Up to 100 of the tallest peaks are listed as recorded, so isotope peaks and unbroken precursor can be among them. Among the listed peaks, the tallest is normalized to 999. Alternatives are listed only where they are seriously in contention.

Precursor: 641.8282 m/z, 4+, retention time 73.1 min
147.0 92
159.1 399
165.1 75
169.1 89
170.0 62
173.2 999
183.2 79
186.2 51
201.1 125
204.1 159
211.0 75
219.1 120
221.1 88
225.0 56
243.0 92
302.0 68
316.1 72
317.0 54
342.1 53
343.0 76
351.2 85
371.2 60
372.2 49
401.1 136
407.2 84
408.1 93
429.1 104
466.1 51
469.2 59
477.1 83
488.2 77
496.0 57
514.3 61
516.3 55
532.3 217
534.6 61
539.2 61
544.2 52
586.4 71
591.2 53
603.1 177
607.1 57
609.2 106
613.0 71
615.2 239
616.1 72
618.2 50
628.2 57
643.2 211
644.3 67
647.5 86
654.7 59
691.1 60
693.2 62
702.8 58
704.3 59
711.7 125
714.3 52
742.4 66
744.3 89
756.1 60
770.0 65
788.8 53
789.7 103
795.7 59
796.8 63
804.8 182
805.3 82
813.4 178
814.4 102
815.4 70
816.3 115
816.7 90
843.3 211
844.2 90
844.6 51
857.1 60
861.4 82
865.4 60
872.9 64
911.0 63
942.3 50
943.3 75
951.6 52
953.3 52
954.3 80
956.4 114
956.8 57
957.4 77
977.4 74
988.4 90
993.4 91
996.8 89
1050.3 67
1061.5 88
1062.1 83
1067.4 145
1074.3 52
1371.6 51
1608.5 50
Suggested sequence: TVGGKED(cam)VIWELLNHAQEHFGK
Confidence in the match: possible, 55%
Next best: TVGGKE(cam)DVIWELLNHAQEHFGK, unlikely, 25%; TVGGK(cam)EDVIWELLNHAQEHFGK, unlikely, 5%
These differ only in where the modification sits.
Neutral mass: 2563.284 Da
Marked peaks, assuming the first:
| m/z | ion |
|---|---|
| 173.2 | a2 |
| 159.1 | immonium W |
| 843.3 | b8 |
| 804.8 | y13++ |
| 204.1 | y2 |
| 1067.4 | y9 |
| 711.7 | y12++ |
| 201.1 | b2 |
| 816.3 | y7 |
| 956.4 | b9 |
| 147.0 | y1 |
| 844.2 | b8 isotope |
| 988.4 | y16-NH3++ or y16-H2O++ |
| 996.8 | y16++ |
| 744.3 | b7 |
| 1061.5 | y17++ |
| 647.5 | y11++ |
| 351.2 | y3 |
| 477.1 | y8++ |
| 861.4 | y14++ |
| 488.2 | y4 |
| 544.2 | a6 |
| 953.3 | y8 |

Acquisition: The digest was prepared with trypsin. Ions fragmented via HCD. Low-resolution MS/MS; allow 0.5 m/z on fragment masses.